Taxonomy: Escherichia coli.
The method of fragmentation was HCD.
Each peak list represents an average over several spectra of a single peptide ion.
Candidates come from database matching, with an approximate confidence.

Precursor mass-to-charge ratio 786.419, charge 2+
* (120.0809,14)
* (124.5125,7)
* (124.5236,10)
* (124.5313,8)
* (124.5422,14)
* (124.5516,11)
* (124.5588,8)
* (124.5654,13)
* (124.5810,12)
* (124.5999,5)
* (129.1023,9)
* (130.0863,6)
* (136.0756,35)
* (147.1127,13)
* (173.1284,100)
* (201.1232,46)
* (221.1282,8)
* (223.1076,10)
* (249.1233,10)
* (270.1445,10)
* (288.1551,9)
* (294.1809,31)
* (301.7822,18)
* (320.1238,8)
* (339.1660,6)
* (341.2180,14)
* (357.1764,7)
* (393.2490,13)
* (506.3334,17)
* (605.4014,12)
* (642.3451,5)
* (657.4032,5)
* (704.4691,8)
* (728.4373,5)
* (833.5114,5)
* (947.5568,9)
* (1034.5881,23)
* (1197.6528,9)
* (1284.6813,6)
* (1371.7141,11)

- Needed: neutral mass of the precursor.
  (m/z − 1.00728) × 2 = 1570.823 Da.

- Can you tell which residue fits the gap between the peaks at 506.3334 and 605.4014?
  Between the peaks lies a gap of 99.0680, matching valine (V), for which the residue mass is 99.0684.

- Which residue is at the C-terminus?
  Residue: lysine (K).

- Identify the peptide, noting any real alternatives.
  SLSSYSNEVVLVFK (confidence 99%)

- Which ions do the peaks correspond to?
  y1: 147.1127
y2: 294.1809
y3: 393.2490
y4: 506.3334
y5: 605.4014
y6: 704.4691
y7: 833.5114
y8: 947.5568
y9: 1034.5881
y10: 1197.6528
y11: 1284.6813
y12: 1371.7141
b2: 201.1232
b3: 288.1551
y1-H2O: 129.1023
y1-NH3: 130.0863
b3-H2O: 270.1445
b4-H2O: 357.1764
a2: 173.1284
imm F: 120.0809
imm Y: 136.0756

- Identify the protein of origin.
  Arginine ABC transporter permease protein ArtM (artM, P0AE30), residues 147 to 160.

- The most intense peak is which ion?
  Identity of m/z 173.1284: a2 - the first 2 residues (SL), charge 1+, minus CO.

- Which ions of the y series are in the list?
  y1, y2, y3, y4, y5, y6, y7, y8, y9, y10, y11 and y12.

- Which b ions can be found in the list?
  b2 and b3.